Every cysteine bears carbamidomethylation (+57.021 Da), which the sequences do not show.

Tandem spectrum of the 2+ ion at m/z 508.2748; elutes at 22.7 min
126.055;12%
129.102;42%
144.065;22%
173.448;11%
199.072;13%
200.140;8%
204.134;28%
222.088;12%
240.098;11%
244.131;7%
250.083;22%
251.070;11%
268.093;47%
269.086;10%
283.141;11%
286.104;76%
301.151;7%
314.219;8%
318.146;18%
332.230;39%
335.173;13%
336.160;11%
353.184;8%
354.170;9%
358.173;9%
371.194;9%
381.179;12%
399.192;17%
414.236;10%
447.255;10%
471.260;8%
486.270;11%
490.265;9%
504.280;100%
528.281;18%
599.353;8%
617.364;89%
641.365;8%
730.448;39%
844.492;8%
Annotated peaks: [(129.102, "y1-H2O"), (144.065, "a1"), (204.134, "y2"), (244.131, "y5-NH3++"), (268.093, "b2-H2O"), (286.104, "b2"), (301.151, "internal GDK"), (314.219, "y3-H2O"), (332.230, "y3"), (358.173, "internal GDKG"), (371.194, "a3"), (381.179, "b3-H2O"), (399.192, "b3"), (414.236, "y8-NH3++"), (447.255, "y4"), (486.270, "y5-H2O"), (504.280, "y5"), (599.353, "y6-H2O"), (617.364, "y6"), (730.448, "y7"), (844.492, "y8")]
Suggested sequence: [Acetyl]-ENLLGDKGK
Probability: 85%
Lower-ranked matches: none of these (15%)
Molecular formula: C43H74N12O16; Calculated mass: 1014.5346 Da; Error: +0.5 ppm; Bond coverage: 7 of 8; Protein's organism: Fusobacterium nucleatum; Measured neutral mass: 1014.535 Da; Order not fixed by the main ion series: G8-K9

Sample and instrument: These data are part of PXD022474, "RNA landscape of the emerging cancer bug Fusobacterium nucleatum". The biological material was derived from Fusobacterium nucleatum subsp. nucleatum ATCC 23726. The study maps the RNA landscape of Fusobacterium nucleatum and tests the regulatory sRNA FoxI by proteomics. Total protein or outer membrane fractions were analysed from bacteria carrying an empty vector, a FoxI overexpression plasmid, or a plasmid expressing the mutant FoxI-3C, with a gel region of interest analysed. Peptides were generated by digestion with trypsin. Data were collected with HCD fragmentation on Orbitrap Fusion.